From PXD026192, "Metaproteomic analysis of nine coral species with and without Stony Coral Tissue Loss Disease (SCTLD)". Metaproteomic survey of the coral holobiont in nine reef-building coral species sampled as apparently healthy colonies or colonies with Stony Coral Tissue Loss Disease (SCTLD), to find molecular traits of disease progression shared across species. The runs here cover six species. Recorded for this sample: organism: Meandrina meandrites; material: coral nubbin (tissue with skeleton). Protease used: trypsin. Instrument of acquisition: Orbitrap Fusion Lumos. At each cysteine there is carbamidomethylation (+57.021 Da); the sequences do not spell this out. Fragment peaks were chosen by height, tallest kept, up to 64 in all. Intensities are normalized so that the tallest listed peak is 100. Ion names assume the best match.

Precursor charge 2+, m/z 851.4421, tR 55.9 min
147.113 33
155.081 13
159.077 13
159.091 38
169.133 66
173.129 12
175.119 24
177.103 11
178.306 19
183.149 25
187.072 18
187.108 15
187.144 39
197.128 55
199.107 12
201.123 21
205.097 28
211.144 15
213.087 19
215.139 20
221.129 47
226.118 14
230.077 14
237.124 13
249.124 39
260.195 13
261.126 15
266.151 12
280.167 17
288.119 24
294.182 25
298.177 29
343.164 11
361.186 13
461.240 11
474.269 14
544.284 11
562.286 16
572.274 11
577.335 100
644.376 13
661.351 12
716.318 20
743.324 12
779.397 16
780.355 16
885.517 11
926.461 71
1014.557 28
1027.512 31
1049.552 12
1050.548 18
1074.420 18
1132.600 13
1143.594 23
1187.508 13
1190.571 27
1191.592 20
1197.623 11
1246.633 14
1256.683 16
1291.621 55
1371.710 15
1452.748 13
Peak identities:
y(1) +R: 175.12
y(3) +GE: 361.19
y(4) +L: 474.27
y(6) +AV: 644.38
y(8) +QL: 885.52
y(9) +E: 1014.56
y(10) +E: 1143.59
y(11) +L: 1256.68
y(12) +D: 1371.71
b(2) +SA: 159.08
Proposed sequence: SATADLEEQLAVLGER - 0.90
Modified residues: none | Precursor error: +6.8 ppm | Cleavages seen: 10 of 15 | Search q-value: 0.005 | Cleavage: one end was not made by the enzyme | Order taken from the database: S1-A2, T3-A4, Q9-L10, A11-V12, G14-E15